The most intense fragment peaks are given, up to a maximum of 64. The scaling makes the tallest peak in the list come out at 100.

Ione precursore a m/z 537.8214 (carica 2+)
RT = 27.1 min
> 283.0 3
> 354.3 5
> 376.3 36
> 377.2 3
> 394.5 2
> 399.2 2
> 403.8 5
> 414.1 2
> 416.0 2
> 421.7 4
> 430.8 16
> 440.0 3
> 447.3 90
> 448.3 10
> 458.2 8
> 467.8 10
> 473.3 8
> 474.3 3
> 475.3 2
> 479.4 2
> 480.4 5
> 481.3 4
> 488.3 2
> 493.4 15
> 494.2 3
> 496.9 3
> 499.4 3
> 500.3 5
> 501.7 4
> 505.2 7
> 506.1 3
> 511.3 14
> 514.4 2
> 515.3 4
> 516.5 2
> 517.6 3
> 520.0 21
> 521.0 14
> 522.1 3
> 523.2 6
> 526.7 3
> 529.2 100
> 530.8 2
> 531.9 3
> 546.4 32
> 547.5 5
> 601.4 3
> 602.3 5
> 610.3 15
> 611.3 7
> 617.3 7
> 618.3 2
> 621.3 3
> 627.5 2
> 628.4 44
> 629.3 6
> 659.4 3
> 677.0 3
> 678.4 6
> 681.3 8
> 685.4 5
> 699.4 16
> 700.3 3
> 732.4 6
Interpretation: LTQDAVAK[TMT6plex] - very high
Molecular formula: C44[13C]4H84N11[15N]O15; Precursor error: -0.1 ppm; Share of listed intensity explained: 49%; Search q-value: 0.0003; Protein: RNA transcription, translation and transport factor protein (RTRAF, Q9Y224); Position in protein: 164-171; Precursor neutral mass: 1073.628 Da
Peak annotations:
> 283.0 3 "?"
> 354.3 5 "?"
> 376.3 36 "y1"
> 377.2 3 "y1 13C"
> 394.5 2 "?"
> 399.2 2 "?"
> 403.8 5 "?"
> 414.1 2 "?"
> 416.0 2 "?"
> 421.7 4 "?"
> 430.8 16 "y6(2+)"
> 440.0 3 "?"
> 447.3 90 "y2"
> 448.3 10 "y2 13C"
> 458.2 8 "b4"
> 467.8 10 "?"
> 473.3 8 "?"
> 474.3 3 "?"
> 475.3 2 "?"
> 479.4 2 "?"
> 480.4 5 "?"
> 481.3 4 "?"
> 488.3 2 "?"
> 493.4 15 "?"
> 494.2 3 "?"
> 496.9 3 "?"
> 499.4 3 "?"
> 500.3 5 "?"
> 501.7 4 "?"
> 505.2 7 "?"
> 506.1 3 "?"
> 511.3 14 "b5-H2O"
> 514.4 2 "?"
> 515.3 4 "?"
> 516.5 2 "?"
> 517.6 3 "?"
> 520.0 21 "?"
> 521.0 14 "?"
> 522.1 3 "?"
> 523.2 6 "?"
> 526.7 3 "?"
> 529.2 100 "?"
> 530.8 2 "?"
> 531.9 3 "?"
> 546.4 32 "y3"
> 547.5 5 "y3 13C"
> 601.4 3 "?"
> 602.3 5 "?"
> 610.3 15 "b6-H2O"
> 611.3 7 "?"
> 617.3 7 "?"
> 618.3 2 "?"
> 621.3 3 "?"
> 627.5 2 "?"
> 628.4 44 "b6"
> 629.3 6 "b6 13C"
> 659.4 3 "?"
> 677.0 3 "?"
> 678.4 6 "?"
> 681.3 8 "b7-H2O"
> 685.4 5 "?"
> 699.4 16 "b7"
> 700.3 3 "b7 13C"
> 732.4 6 "y5"

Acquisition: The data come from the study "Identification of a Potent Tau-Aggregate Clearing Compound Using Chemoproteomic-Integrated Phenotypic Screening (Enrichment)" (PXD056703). Sample source (organism): Homo sapiens. The sample: strain: SH-SY5Y; material: cell lysate; extract: streptavidin enrichment of probe-labelled proteins. Digestion enzyme: trypsin. MS/MS on Orbitrap Fusion Lumos, fragmentation by CID. Fragment tolerance: 0.5 m/z.